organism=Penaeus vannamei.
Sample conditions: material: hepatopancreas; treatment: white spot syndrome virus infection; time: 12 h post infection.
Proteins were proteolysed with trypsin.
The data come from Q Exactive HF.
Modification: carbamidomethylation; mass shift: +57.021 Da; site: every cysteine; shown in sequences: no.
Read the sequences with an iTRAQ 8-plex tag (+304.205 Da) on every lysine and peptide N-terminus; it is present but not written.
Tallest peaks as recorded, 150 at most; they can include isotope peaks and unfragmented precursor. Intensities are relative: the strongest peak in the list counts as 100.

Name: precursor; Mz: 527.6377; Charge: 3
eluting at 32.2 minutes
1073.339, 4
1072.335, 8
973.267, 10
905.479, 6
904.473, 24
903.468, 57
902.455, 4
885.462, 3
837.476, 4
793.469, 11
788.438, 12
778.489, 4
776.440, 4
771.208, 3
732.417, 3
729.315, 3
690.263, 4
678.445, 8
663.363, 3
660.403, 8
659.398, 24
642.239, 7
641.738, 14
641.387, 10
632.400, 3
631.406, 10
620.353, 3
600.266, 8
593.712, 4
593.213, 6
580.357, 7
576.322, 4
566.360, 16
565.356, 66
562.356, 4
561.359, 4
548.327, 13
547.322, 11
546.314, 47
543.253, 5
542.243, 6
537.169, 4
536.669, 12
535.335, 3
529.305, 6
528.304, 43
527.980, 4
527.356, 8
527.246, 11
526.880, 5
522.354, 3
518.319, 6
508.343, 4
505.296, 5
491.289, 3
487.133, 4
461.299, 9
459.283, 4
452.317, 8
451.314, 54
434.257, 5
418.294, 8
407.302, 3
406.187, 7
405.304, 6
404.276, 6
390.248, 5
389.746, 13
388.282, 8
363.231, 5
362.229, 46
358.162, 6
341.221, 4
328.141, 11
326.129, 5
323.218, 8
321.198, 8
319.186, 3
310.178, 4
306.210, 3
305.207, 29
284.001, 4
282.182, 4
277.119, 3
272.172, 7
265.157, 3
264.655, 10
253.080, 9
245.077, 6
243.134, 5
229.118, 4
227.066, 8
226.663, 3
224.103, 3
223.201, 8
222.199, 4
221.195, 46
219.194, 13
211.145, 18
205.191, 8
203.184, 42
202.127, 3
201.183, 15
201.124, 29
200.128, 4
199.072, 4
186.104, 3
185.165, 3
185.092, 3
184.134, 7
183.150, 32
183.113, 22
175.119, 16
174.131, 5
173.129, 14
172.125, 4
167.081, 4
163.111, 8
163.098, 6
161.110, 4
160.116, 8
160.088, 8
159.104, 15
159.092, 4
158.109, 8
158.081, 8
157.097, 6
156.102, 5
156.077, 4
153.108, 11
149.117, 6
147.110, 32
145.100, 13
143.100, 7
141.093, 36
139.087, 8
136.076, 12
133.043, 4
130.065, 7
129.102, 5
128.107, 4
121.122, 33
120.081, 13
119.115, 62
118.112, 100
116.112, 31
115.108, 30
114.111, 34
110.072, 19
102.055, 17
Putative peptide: GPSLEDINK
Confidence: 0.99
Modifications: only the fixed ones
Mass error: -7.5 ppm
Explained intensity: 45%
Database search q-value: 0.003
Protein: Alpha glucosidase (C7M84_014136, A0A423SUA5)
Species: Penaeus vannamei
Neutral mass: 1579.891 Da
Cleavage: one end was not made by the enzyme
Residues whose order the peaks leave open: none
Fragment matches: y1 at 451.31, y2 at 565.36, y3 at 678.45, y4 at 793.47, b1 at 362.23, b2 at 459.28, b3 at 546.31, b4 at 659.40, b5 at 788.44, b6 at 903.47, y2-NH3 at 548.33, y4-NH3 at 776.44, b4-H2O at 641.39, b6-H2O at 885.46, a3 at 518.32, a4 at 631.41, int. PSLED at 542.24, imm. E at 102.06, intact tag at 305.21, tag reporter at 114.11, tag reporter at 115.11, tag reporter at 116.11, tag reporter at 118.11, tag reporter at 119.12, tag reporter at 121.12, intact tag M+1 at 306.21, b1 M+1 at 363.23, y1 M+1 at 452.32, b3 M+1 at 547.32, y2 M+1 at 566.36, b4 M+1 at 660.40, b6 M+1 at 904.47, b6 M+2 at 905.48